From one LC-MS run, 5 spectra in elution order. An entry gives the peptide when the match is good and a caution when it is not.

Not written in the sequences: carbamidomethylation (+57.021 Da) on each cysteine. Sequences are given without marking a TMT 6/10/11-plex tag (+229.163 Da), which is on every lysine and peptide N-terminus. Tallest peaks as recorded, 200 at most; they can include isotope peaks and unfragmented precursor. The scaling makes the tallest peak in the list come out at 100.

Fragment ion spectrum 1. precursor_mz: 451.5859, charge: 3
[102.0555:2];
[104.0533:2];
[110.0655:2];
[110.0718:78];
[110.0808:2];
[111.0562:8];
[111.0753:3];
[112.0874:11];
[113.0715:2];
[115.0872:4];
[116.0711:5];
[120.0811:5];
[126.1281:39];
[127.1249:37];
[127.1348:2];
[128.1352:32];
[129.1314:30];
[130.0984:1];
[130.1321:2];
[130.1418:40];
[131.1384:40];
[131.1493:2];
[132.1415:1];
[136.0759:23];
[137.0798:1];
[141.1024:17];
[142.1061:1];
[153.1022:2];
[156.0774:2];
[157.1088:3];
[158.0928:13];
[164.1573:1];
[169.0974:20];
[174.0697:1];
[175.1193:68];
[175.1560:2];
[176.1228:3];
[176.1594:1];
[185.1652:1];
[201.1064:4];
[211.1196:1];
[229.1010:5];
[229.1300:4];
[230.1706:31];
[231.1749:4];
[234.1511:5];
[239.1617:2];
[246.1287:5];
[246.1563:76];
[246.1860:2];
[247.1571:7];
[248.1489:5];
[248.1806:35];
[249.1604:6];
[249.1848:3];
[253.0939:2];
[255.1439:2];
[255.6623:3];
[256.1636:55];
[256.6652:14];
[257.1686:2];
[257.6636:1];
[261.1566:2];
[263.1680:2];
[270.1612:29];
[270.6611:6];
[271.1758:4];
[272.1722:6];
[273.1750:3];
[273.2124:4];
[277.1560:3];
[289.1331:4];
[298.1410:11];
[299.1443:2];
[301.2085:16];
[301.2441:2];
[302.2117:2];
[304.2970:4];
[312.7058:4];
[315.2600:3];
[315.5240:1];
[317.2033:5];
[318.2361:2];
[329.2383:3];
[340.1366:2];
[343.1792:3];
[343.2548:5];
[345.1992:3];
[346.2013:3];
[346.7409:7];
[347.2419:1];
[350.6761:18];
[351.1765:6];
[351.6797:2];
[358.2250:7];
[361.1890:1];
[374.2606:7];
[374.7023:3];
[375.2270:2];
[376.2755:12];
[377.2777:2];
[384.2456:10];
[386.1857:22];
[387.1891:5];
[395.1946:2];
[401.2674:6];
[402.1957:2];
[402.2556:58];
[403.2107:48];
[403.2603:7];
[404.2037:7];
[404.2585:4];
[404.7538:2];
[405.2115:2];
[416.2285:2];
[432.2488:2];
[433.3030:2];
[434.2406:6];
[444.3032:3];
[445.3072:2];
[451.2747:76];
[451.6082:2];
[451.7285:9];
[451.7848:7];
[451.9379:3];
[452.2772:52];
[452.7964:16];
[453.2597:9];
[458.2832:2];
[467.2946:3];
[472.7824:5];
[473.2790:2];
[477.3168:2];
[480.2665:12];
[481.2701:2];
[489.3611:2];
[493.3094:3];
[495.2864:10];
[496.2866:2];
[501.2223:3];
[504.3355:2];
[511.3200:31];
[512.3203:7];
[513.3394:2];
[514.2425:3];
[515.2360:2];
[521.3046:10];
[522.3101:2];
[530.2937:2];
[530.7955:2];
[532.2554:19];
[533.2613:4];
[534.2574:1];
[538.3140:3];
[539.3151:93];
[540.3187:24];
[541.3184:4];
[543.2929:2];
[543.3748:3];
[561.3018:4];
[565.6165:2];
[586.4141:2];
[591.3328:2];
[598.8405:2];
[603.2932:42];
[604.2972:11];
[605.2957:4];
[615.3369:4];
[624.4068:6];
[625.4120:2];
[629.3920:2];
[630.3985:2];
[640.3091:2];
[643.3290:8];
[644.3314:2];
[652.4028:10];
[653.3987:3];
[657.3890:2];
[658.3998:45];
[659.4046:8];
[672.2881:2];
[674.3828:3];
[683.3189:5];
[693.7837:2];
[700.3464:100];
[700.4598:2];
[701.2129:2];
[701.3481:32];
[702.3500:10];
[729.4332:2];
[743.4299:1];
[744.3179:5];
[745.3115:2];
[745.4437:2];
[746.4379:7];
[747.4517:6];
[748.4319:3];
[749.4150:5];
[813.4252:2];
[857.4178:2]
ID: ATHLPAEPMR picked at isotope +1
Certainty: high, 99%
Fragment ions: y1 +R at 175.12; y3 +PM at 403.21; y4 +E at 532.26; y5 +A at 603.29; y6 +P at 700.35; y6^2+ at 350.68; y7 +L at 813.43; b1 +A at 301.21; b2 +T at 402.26; b3 +H at 539.32; b3^2+ at 270.16; b4 +L at 652.40; b5^2+ +P at 375.23; y1-18 at 157.11; y1-17 at 158.09; y2-17 at 289.13; y3-17 at 386.19; y4-18 at 514.24; y6-17 at 683.32; b2-18 at 384.25; b3-18 at 521.30; b3-18^2+ at 261.16; a1 at 273.21; a2 at 374.26; a3 at 511.32; a4 at 624.41; internal-PA-28 at 141.10; internal-PA at 169.10; internal-PM-28 at 201.11; internal-PM at 229.10; internal-PAE at 298.14; internal-PAEP at 395.19; E immonium at 102.06; M immonium at 104.05; H immonium at 110.07; R-17 immonium at 112.09; intact tag at 230.17; reporter ion at 126.13; reporter ion at 127.12; reporter ion at 127.13; reporter ion at 128.14; reporter ion at 129.13; reporter ion at 130.13; reporter ion at 130.14; reporter ion at 131.14; reporter ion at 131.15; H immonium isotope at 111.08; reporter ion isotope at 132.14; internal-PA-28 isotope at 142.11; y1 isotope at 176.12; intact tag isotope at 231.17; b3^2+ isotope at 270.66; internal-PAE isotope at 299.14; b1 isotope at 302.21; y6^2+ isotope at 351.18; y6^2+ 2nd isotope at 351.68; y3-17 isotope at 387.19; b2 isotope at 403.26; a3 isotope at 512.32; b3-18 isotope at 522.31; y4 isotope at 533.26; b3 isotope at 540.32; b3 2nd isotope at 541.32; y5 isotope at 604.30; y5 2nd isotope at 605.30; a4 isotope at 625.41; y6 isotope at 701.35; y6 2nd isotope at 702.35

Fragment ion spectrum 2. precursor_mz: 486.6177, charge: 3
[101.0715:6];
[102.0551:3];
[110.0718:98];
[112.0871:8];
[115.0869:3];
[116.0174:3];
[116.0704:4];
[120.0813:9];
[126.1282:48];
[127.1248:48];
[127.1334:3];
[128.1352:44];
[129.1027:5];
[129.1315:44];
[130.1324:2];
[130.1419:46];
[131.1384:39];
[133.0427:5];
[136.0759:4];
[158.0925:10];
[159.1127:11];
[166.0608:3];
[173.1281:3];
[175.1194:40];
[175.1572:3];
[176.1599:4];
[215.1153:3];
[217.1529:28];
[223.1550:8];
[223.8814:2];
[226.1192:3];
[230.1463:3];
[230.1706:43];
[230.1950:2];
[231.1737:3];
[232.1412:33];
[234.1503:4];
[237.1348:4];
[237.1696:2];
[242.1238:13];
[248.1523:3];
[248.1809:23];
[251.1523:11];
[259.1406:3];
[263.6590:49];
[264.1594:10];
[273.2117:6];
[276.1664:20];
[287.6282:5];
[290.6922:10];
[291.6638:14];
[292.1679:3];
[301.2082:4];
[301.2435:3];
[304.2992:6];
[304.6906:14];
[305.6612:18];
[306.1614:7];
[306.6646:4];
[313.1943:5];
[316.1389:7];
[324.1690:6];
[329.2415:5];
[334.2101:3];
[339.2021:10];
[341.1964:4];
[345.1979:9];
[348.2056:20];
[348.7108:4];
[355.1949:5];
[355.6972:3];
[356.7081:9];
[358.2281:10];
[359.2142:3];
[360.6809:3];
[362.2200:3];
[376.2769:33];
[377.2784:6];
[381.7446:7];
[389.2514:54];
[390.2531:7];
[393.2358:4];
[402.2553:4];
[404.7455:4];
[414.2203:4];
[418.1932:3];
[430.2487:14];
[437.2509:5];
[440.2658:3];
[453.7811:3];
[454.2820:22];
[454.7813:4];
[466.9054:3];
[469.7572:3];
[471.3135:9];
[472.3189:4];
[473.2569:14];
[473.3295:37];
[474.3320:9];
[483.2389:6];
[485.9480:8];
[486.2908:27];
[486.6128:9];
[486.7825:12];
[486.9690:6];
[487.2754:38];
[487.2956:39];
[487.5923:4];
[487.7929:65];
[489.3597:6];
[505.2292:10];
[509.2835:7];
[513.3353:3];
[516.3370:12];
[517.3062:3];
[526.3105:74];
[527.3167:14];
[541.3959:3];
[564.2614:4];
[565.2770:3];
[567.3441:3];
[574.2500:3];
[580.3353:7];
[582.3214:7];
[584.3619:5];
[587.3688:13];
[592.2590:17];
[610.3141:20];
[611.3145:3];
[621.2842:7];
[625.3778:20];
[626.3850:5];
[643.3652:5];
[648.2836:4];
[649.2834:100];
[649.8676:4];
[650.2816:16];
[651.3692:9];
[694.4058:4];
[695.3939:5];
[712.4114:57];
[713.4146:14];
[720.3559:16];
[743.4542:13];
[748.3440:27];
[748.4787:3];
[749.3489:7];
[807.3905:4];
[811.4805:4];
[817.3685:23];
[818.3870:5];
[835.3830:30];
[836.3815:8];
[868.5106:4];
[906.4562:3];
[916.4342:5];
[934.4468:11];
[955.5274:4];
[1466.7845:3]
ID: ENHVFQPK picked at isotope +1
Certainty: low, 55%
Fragment ions: y1 +K at 376.28; y2 +P at 473.33; y2^2+ at 237.17; b1 +E at 359.21; b2 +N at 473.26; b3 +H at 610.31; b3^2+ at 305.66; b4^2+ +V at 355.19; y3-17 at 584.36; a3 at 582.32; Q immonium at 101.07; E immonium at 102.06; H immonium at 110.07; F immonium at 120.08; intact tag at 230.17; reporter ion at 126.13; reporter ion at 127.12; reporter ion at 127.13; reporter ion at 128.14; reporter ion at 129.13; reporter ion at 130.13; reporter ion at 130.14; reporter ion at 131.14; intact tag isotope at 231.17; b3^2+ isotope at 306.16; b3^2+ 2nd isotope at 306.66; b4^2+ isotope at 355.70; y1 isotope at 377.28; y2 isotope at 474.33; b3 isotope at 611.31

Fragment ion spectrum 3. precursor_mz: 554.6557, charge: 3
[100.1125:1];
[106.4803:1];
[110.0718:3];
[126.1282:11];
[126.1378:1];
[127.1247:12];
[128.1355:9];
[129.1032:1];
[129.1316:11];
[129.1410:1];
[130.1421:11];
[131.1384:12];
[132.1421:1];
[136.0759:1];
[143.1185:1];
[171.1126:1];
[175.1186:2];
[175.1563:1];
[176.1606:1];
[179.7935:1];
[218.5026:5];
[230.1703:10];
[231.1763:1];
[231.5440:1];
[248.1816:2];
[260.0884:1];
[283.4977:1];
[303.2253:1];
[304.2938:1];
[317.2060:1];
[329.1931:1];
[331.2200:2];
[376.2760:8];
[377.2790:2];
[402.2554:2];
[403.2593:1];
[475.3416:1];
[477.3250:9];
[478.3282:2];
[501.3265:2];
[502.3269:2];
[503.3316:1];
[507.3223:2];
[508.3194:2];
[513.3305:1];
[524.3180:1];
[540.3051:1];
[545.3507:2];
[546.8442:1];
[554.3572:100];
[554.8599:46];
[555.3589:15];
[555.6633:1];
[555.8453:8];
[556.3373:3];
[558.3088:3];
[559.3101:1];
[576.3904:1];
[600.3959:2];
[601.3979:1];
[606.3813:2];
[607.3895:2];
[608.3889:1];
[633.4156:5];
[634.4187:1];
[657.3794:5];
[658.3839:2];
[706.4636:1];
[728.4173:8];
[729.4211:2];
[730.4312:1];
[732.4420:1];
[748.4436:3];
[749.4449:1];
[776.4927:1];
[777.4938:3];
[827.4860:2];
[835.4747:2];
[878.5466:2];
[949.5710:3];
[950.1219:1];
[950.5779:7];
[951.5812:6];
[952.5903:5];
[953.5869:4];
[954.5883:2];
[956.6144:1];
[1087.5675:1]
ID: SPGSVAVSN(+0.98)GVTK
Certainty: fairly high, 90%
Fragment ions: y1 +K at 376.28; y2 +T at 477.33; y3 +V at 576.39; y4 +G at 633.42; y5 +N(+0.98) at 748.44; y6 +S at 835.47; b1 +S at 317.21; b4 +PGS at 558.31; b5 +V at 657.38; b6 +A at 728.42; b7 +V at 827.49; b4-18 at 540.31; internal-SN(+0.98)G at 260.09; intact tag at 230.17; reporter ion at 126.13; reporter ion at 127.12; reporter ion at 128.14; reporter ion at 129.13; reporter ion at 129.14; reporter ion at 130.14; reporter ion at 131.14; reporter ion isotope at 132.14; intact tag isotope at 231.18; y1 isotope at 377.28; y2 isotope at 478.33; b4 isotope at 559.31; y4 isotope at 634.42; b5 isotope at 658.38; b6 isotope at 729.42; b6 2nd isotope at 730.43; y5 isotope at 749.44

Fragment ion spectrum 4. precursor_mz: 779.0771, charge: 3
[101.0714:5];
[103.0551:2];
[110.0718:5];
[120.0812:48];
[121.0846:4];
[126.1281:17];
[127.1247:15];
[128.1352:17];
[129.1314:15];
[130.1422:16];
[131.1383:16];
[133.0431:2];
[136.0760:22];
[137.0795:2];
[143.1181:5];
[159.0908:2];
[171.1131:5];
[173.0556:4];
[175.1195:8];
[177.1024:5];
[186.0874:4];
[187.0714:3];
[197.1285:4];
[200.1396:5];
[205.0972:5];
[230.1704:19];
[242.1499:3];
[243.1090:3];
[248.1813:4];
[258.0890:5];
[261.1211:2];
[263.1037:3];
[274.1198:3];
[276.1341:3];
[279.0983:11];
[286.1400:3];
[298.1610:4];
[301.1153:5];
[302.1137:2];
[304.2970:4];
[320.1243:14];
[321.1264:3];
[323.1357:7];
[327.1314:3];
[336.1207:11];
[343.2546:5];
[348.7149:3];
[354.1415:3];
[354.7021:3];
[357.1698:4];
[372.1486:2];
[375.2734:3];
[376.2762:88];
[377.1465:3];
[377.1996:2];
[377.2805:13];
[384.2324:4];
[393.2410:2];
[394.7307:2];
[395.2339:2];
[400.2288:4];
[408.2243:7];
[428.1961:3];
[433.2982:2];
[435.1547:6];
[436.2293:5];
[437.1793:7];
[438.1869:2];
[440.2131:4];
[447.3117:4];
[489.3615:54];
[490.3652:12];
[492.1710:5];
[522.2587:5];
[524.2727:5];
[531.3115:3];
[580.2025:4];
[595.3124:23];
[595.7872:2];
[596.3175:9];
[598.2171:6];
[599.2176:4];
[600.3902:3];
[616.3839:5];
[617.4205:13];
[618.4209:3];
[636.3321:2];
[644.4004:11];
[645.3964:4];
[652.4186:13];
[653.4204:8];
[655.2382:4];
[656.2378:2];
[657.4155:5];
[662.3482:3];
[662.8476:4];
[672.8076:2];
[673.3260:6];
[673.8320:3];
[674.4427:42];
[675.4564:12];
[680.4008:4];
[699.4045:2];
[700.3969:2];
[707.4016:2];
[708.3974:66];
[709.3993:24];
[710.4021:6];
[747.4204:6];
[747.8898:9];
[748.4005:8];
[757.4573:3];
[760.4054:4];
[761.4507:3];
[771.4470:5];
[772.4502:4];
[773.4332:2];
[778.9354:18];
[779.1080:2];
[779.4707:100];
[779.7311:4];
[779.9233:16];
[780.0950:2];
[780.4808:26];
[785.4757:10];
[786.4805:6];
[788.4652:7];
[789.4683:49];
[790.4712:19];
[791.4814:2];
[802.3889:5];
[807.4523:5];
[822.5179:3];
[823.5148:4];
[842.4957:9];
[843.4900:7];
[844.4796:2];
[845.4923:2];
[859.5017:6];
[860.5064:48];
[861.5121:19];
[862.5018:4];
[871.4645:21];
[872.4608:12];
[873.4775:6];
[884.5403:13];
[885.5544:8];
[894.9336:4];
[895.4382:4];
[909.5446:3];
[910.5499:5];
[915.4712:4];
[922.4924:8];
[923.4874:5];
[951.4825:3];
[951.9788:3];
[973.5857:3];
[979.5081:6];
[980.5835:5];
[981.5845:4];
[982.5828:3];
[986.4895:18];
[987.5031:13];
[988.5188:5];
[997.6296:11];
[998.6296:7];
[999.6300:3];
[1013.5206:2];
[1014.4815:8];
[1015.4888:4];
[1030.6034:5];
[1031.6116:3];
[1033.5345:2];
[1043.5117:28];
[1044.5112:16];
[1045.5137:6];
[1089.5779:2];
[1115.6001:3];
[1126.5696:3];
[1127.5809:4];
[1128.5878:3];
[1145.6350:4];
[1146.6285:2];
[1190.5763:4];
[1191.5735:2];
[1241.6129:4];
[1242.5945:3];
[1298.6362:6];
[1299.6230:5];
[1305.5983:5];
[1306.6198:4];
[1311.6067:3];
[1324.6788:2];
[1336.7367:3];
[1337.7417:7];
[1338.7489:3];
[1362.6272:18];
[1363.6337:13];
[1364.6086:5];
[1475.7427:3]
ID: M(+15.99)FAIYDGFDGLAN(+0.98)GQIK
Certainty: high, 99%
Fragment ions: y1 +K at 376.28; y2 +I at 489.36; y3 +Q at 617.42; y4 +G at 674.44; y5 +N(+0.98) at 789.47; y5^2+ at 395.23; y6 +A at 860.51; y7 +L at 973.59; y8 +G at 1030.60; y9 +D at 1145.64; b2 +M(+15.99)F at 524.27; b3 +A at 595.31; b4 +I at 708.40; b5 +Y at 871.46; b6 +D at 986.49; b7 +G at 1043.51; b8 +F at 1190.58; b9 +D at 1305.60; b10 +G at 1362.63; y3-17 at 600.39; y4-17 at 657.42; b3-64 at 531.31; b4-64 at 644.40; b6-64 at 922.49; b7-64 at 979.51; b9-64 at 1241.61; b10-64 at 1298.64; a4 at 680.40; internal-GL-28 at 143.12; internal-GL at 171.11; internal-DG at 173.06; internal-GF-28 at 177.10; internal-GQ at 186.09; internal-AN(+0.98) at 187.07; internal-GF at 205.10; internal-QI at 242.15; internal-FD at 263.10; internal-YD at 279.10; internal-DGL at 286.14; internal-N(+0.98)GQ at 301.12; internal-DGF at 320.12; internal-YDG at 336.12; internal-GFDG at 377.15; internal-DGFD at 435.15; Q immonium at 101.07; F immonium at 120.08; Y immonium at 136.08; intact tag at 230.17; reporter ion at 126.13; reporter ion at 127.12; reporter ion at 128.14; reporter ion at 129.13; reporter ion at 130.14; reporter ion at 131.14; F immonium isotope at 121.08; Y immonium isotope at 137.08; internal-DGF isotope at 321.13; y1 isotope at 377.28; y2 isotope at 490.37; b3 isotope at 596.32; y3 isotope at 618.42; b4 isotope at 709.40; b4 2nd isotope at 710.40; y5 isotope at 790.47; y5 2nd isotope at 791.48; y6 isotope at 861.51; b5 isotope at 872.46; b6-64 isotope at 923.49; y8 isotope at 1031.61; b7 isotope at 1044.51; b7 2nd isotope at 1045.51; y9 isotope at 1146.63; b8 isotope at 1191.57; b10 isotope at 1363.63

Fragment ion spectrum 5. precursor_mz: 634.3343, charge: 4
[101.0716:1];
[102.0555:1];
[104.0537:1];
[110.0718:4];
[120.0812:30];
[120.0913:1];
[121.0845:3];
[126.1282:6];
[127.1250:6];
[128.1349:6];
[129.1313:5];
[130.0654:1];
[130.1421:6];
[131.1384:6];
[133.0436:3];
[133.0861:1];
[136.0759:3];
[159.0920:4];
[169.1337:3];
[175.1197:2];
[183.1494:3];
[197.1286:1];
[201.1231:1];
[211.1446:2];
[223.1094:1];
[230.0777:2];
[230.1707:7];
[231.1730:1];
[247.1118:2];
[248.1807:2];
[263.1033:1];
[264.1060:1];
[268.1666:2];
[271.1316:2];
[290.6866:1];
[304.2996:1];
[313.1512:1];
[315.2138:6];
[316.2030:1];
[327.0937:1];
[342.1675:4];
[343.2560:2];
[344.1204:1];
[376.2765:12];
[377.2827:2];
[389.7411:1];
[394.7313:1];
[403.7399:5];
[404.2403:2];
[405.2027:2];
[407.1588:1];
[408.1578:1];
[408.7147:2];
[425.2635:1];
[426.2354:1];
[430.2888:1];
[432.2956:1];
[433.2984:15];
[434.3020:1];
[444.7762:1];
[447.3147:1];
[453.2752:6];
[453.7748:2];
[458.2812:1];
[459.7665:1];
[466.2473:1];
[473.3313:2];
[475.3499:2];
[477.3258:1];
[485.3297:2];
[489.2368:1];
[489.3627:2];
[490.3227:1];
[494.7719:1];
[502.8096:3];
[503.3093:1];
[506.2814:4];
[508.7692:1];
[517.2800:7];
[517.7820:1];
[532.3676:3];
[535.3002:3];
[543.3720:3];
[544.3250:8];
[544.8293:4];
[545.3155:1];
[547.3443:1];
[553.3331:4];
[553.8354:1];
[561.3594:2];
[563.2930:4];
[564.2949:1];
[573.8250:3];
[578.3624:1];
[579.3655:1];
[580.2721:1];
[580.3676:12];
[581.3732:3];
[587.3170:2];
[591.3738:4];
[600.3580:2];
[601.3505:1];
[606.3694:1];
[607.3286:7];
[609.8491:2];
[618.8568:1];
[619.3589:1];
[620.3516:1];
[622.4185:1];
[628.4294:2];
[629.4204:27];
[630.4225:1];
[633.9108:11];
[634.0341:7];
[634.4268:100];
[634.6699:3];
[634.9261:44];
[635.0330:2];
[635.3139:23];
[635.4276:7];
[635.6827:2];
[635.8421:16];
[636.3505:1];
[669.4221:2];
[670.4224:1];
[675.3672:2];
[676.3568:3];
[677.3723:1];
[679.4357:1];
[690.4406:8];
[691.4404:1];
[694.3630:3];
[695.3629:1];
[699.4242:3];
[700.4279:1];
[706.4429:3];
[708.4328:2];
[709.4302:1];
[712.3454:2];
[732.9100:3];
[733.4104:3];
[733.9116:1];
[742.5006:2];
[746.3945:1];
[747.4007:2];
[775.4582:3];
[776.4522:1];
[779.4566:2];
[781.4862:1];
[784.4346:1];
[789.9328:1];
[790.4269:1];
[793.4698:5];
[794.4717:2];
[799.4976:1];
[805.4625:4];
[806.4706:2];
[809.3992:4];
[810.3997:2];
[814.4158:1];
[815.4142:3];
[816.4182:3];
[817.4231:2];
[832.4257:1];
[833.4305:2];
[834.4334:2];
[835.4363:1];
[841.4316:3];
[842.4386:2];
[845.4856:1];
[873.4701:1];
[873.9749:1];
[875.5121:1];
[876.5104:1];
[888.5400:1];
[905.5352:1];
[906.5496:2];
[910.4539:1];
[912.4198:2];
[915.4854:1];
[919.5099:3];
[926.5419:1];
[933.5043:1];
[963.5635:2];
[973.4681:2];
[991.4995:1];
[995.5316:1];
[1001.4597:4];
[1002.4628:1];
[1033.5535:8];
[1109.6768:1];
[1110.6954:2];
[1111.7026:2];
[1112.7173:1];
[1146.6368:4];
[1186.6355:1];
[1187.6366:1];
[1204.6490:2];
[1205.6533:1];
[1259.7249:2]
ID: AALPSHVVTMLDNFPTNLHPM
Certainty: high, 99%
Fragment ions: y2 +PM at 247.11; y6 at 712.35; y7 +P at 809.40; y7^2+ at 405.20; b3 +AAL at 485.33; b6^2+ +PSH at 403.74; b7 +V at 905.54; b7^2+ at 453.28; b8^2+ +V at 502.81; b9^2+ +T at 553.33; b10^2+ +M at 618.86; b12^2+ +LD at 732.91; b13^2+ +N at 789.93; b6-18^2+ at 394.73; b9-18^2+ at 544.33; b10-18^2+ at 609.85; internal-PTN at 313.15; internal-PTNL at 426.24; internal-PTNLH at 563.29; M immonium at 104.05; H immonium at 110.07; F immonium at 120.08; intact tag at 230.17; reporter ion at 126.13; reporter ion at 127.13; reporter ion at 128.13; reporter ion at 129.13; reporter ion at 130.14; reporter ion at 131.14; F immonium isotope at 121.08; intact tag isotope at 231.17; b6^2+ isotope at 404.24; b7^2+ isotope at 453.77; b8^2+ isotope at 503.31; b9-18^2+ isotope at 544.83; b9^2+ isotope at 553.84; internal-PTNLH isotope at 564.29; b10^2+ isotope at 619.36; b12^2+ isotope at 733.41; b12^2+ 2nd isotope at 733.91; y7 isotope at 810.40

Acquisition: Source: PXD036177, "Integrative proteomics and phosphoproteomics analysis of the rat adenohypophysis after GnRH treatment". The sample comes from Rattus norvegicus. Sample details: material: adenohypophysis; multiplexed conditions: negative control and GnRH (gonadorelin) treated. The peptides result from digestion with trypsin. The instrument in this experiment was Q Exactive HF; ions were fragmented by HCD.